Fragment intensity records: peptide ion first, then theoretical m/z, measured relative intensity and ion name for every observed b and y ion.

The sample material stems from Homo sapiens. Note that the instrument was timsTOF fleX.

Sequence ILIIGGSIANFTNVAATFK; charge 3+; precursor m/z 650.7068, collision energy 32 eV
1112.573   1000 = y10; 998.531   865 = y9; 952.583   240 = b10; 862.473   583 = y17^2;
851.462   135 = y8

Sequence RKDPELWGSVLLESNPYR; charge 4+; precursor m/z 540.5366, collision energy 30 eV
1168.611   373 = b10; 1069.542   194 = b9; 991.521   418 = y8; 982.510   1000 = b8;
925.489   149 = b7; 878.437   328 = y7

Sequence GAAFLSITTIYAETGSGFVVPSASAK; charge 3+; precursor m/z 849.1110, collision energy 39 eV
1209.651   230 = b12; 1209.134   97 = y24^2; 1207.632   805 = y13; 1138.614   381 = b11;
1106.584   690 = y12; 1049.563   372 = y11; 1043.539   336 = y21^2; 1000.023   434 = y20^2;
975.551   97 = b10; 962.531   1000 = y10; 943.481   345 = y19^2; 905.509   672 = y9;
862.467   336 = b9; 785.891   540 = y16^2; 704.359   230 = y15^2

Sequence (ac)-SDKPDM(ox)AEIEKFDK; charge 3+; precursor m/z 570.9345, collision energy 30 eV
1126.545   153 = y9; 1045.451   118 = b9; 979.509   1000 = y8; 932.367   659 = b8;
908.472   118 = y7; 803.324   447 = b7; 782.845   518 = b13^2

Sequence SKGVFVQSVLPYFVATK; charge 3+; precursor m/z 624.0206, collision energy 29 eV
1124.635   456 = y10; 1045.604   588 = b10; 1037.603   1000 = y9; 938.535   985 = y8;
932.520   985 = b9; 862.475   868 = b16^2; 833.452   294 = b8; 825.451   662 = y7;
728.398   882 = y6

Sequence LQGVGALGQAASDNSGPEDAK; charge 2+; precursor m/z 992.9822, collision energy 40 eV
1090.465   812 = y11; 1053.569   917 = b12; 1019.428   292 = y10; 966.537   625 = b11;
895.500   1000 = b10; 824.462   500 = b9

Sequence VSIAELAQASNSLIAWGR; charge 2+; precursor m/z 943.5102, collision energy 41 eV
1273.665   165 = y12; 1202.628   119 = y11; 1084.563   247 = b11; 1074.569   495 = y10;
1003.532   531 = y9; 970.520   113 = b10; 916.500   541 = y8; 883.488   119 = b9;
812.451   1000 = b8

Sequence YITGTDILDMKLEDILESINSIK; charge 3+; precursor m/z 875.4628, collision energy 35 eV
1174.617   1000 = y21^2; 1124.093   353 = y20^2; 1045.058   588 = y18^2; 1016.599   147 = y9;
982.500   603 = b17^2; 931.003   853 = y16^2; 917.979   779 = b16^2; 903.515   956 = y8;
790.430   456 = y7

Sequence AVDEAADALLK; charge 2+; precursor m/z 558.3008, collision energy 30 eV
1044.557   921 = y10; 969.489   196 = b10; 945.489   627 = y9; 856.405   1000 = b9;
830.462   431 = y8

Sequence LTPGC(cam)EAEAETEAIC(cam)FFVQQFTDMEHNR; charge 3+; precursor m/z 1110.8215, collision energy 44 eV
1159.494   329 = b11; 1137.009   959 = y18^2; 1086.485   781 = y17^2; 1058.446   712 = b10;
1049.447   315 = y8; 1021.964   767 = y16^2; 986.446   904 = y15^2; 929.904   671 = y14^2;
929.403   342 = b9; 902.378   630 = y7; 858.366   151 = b8; 801.331   548 = y6;
658.286   1000 = b6

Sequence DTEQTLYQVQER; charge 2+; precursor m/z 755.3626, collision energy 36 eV
1078.505   773 = b9; 1036.542   833 = y8; 979.437   712 = b8; 935.495   1000 = y7;
851.378   394 = b7; 575.231   712 = b5

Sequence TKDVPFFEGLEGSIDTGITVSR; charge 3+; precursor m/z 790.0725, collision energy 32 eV
1105.585   396 = y11; 1048.563   828 = y10; 962.986   1000 = y18^2; 961.531   396 = y9;
953.975   483 = b18^2; 868.923   552 = b16^2; 848.447   776 = y8; 632.316   500 = b11^2